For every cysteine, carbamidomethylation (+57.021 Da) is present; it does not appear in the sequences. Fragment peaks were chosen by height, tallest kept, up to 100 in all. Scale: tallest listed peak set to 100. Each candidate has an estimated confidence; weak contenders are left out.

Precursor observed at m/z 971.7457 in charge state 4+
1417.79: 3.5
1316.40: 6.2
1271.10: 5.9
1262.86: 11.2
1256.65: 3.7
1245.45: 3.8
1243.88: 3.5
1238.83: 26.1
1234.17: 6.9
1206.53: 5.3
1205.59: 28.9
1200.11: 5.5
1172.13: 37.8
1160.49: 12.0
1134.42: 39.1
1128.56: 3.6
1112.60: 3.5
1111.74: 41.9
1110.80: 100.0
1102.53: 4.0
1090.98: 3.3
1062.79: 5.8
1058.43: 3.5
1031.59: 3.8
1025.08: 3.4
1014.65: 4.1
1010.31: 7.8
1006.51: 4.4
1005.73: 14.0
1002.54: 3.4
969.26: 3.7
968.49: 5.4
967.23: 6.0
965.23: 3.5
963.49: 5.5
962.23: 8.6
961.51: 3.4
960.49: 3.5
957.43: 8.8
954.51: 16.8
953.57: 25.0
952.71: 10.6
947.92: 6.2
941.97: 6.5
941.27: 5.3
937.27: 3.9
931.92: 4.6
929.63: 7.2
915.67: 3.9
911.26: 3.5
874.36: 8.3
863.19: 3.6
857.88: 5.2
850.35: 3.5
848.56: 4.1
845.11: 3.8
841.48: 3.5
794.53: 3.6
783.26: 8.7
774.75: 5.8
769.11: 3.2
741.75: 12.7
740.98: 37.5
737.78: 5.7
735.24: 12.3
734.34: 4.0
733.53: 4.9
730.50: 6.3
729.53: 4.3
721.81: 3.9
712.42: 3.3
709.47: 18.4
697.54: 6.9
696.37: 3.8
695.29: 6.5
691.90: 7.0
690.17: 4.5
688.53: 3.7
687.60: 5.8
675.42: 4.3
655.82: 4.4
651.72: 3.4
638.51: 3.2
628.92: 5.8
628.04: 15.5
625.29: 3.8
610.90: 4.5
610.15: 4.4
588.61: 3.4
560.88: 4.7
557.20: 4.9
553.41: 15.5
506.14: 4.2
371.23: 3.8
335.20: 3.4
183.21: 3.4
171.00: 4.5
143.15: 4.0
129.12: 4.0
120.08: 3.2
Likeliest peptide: VAVTLANGERQDYFVPLAVEEGREDETLLDHAVAR at M+1
How sure: less likely
Not ruled out: n/a
Peak assignments:
  120.08 immonium F
  143.15 a2
  171.00 b2
  371.23 b4
  553.41 y5
  628.04 b12++
  709.47 b13++ or b8-NH3
  740.98 y20+++
  783.26 b14++
  1005.73 y18++
  1110.80 y20++
  1160.49 y21++
  1205.59 y32+++
  1417.79 b13

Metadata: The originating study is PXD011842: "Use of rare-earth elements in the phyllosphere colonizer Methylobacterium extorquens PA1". The sample was taken from Methylorubrum extorquens PA1. Digestion of the proteins employed trypsin. The measurements used Orbitrap Fusion as the mass spectrometer and HCD for fragmentation. Fragment masses are of low resolution, good to about 0.5 m/z.